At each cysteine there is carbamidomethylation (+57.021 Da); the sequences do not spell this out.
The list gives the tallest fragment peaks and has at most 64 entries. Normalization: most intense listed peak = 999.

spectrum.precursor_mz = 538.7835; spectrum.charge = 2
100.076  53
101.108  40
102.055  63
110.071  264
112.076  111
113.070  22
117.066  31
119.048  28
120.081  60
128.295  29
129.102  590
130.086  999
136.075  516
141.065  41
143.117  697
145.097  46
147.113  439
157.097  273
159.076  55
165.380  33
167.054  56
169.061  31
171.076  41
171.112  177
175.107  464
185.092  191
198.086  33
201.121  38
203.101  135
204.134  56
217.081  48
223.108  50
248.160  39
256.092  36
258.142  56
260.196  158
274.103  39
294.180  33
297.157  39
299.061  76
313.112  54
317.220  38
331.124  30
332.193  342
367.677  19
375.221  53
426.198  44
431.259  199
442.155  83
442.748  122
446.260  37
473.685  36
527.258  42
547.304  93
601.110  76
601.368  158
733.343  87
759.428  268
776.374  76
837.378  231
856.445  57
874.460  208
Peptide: TTDGTGLVGQK
How sure: almost certain, 99%
Formula: C44H77N13O18
Precursor mass error: +1.4 ppm
Bonds covered: 6 of 10
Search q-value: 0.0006
From protein: GP-PDE domain-containing protein (HMPREF9195_00845, A0AA87NSM0)
Position in protein: 60-70
Precursor neutral mass: 1075.552 Da
Stretches of unproven order: G4-T5, G6-L7, G9-Q10
Ions assigned: 101.108 [immonium K] | 129.102 [y1-H2O] | 130.086 [y1-NH3] | 141.065 [internal GT-H2O] | 147.113 [y1] | 157.097 [internal VG] | 159.076 [internal GT] | 175.107 [a2] | 185.092 [b2-H2O] | 203.101 [b2] | 217.081 [internal TD] | 256.092 [internal TDG-H2O] | 258.142 [y2-NH3] | 274.103 [internal TDG] | 331.124 [internal DGTG] | 332.193 [y3] | 431.259 [y4] | 601.368 [y6] | 759.428 [y8] | 856.445 [y9-H2O] | 874.460 [y9]
Likely co-fragmented peptide: AVEGGDTADIK (2+), giving 171.112 [b2] | 260.196 [y2] | 375.221 [y3] | 446.260 [y4] | 547.304 [y5] | 776.374 [y8]

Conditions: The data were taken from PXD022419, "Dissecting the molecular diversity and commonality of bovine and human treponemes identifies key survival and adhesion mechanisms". For digestion, trypsin was used. Acquisition instrument: Q Exactive.